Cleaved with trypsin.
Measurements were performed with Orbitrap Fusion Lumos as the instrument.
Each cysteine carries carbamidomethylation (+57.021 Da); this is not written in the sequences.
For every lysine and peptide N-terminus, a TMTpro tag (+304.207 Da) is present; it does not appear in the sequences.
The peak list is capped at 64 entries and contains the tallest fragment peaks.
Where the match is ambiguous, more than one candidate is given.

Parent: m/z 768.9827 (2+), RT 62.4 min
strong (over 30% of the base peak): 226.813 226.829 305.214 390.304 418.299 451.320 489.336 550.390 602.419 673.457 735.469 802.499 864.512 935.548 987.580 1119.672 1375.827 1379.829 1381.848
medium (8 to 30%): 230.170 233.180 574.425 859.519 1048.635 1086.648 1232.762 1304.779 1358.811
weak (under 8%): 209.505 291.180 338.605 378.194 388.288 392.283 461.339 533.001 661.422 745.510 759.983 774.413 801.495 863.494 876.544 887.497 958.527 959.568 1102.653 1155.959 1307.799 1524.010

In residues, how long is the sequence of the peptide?
9 residues in total.

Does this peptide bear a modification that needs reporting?
No, none to report.

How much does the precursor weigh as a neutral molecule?
First m/z − 1.00728, then × 2: 1535.951 Da.

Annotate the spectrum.
305.21 (cleaved tag) | 390.30 (a1) | 418.30 (b1) | 451.32 (y1) | 461.34 (a2) | 489.34 (b2) | 550.39 (y2) | 574.43 (a3) | 602.42 (b3) | 661.42 (y3-NH3) | 673.46 (b4) | 735.47 (y4) | 759.98 (parent-H2O++) | 802.50 (b5) | 859.52 (b6) | 864.51 (y5) | 935.55 (y6) | 987.58 (b7) | 1048.64 (y7) | 1086.65 (b8) | 1102.65 (y8-NH3) | 1119.67 (y8)

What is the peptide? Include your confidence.
  IAIAEGQVK - 99%

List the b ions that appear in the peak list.
b1, b2, b3, b4, b5, b6, b7 and b8.

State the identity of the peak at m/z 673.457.
m/z 673.457 represents b4, namely the first 4 residues (IAIA), charge 1+.

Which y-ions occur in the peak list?
y1, y2, y4, y5, y6, y7 and y8.